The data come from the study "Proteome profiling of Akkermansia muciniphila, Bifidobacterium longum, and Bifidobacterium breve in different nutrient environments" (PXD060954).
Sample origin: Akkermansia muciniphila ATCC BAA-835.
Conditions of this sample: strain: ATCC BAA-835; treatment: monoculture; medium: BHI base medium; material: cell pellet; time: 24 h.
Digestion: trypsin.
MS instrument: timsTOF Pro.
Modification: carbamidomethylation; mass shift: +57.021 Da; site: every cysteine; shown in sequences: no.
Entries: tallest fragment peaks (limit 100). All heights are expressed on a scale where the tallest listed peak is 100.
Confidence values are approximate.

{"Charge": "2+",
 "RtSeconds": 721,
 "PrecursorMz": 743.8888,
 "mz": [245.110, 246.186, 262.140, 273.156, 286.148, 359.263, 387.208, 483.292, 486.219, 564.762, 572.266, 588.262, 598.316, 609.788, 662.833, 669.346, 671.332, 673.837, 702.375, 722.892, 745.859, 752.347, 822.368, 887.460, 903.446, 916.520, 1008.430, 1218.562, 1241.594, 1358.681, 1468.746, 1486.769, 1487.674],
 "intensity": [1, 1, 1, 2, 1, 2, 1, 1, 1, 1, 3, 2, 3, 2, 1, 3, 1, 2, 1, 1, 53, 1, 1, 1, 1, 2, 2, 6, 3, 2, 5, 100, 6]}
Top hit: KQEADEAENIIVK
Posterior probability: 90%
Lower-ranked matches: nothing close
Elemental formula: C63H107N17O24 | Precursor mass error: -3.0 ppm | Matched intensity: 52% | Bond coverage: 4 of 12 | Protein match: GntR domain protein (Amuc_1180, B2URC0) | Location: 204-216 | Organism: Akkermansia muciniphila | Neutral mass: 1485.763 Da | Residues whose order the peaks leave open: Q2-D5, E6-I10, V12-K13
Peaks accounted for:
y2 246.186
y3 359.263
b10++ 564.762
b5 572.266
y12-NH3++ 671.332
b11 1241.594
y12 1358.681
precursor 1486.769